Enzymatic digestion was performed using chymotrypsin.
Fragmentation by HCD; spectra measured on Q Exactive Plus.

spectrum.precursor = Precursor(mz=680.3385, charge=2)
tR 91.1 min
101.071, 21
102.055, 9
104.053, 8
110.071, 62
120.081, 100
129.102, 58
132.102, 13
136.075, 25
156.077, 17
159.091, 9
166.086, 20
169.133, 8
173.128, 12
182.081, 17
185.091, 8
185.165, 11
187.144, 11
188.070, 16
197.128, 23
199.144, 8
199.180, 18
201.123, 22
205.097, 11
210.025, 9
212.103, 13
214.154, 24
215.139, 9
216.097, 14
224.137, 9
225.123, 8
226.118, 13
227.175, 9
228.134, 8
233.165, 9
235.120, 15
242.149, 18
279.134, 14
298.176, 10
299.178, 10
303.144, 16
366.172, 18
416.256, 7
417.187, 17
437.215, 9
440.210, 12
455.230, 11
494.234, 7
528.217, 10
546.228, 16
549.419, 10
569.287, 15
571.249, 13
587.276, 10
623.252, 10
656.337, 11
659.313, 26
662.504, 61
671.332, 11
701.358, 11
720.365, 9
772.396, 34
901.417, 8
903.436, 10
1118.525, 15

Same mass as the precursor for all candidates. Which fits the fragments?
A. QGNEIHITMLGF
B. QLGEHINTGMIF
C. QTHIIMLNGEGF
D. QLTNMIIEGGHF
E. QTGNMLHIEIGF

D, QLTNMIIEGGHF. Match counts for b and y ions: 2 for A, 3 for B, 2 for C, 10 for D and 2 for E.

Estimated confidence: 99%
Peak labels: 101.071 a1; 102.055 immonium E; 104.053 immonium M; 110.071 immonium H; 120.081 immonium F; 166.086 y1; 187.144 internal LT-CO; 197.128 internal LT-H2O; 199.180 internal II-CO; 214.154 a2; 215.139 internal LT; 216.097 internal TN; 224.137 b2-H2O; 225.123 b2-NH3; 227.175 internal II; 242.149 b2; 303.144 y2; 417.187 y4; 440.210 b4-NH3; 528.217 y5-H2O; 546.228 y5; 571.249 b5-NH3; 659.313 y6; 671.332 precursor-H2O++; 701.358 b6; 772.396 y7; 903.436 y8; 1118.525 y10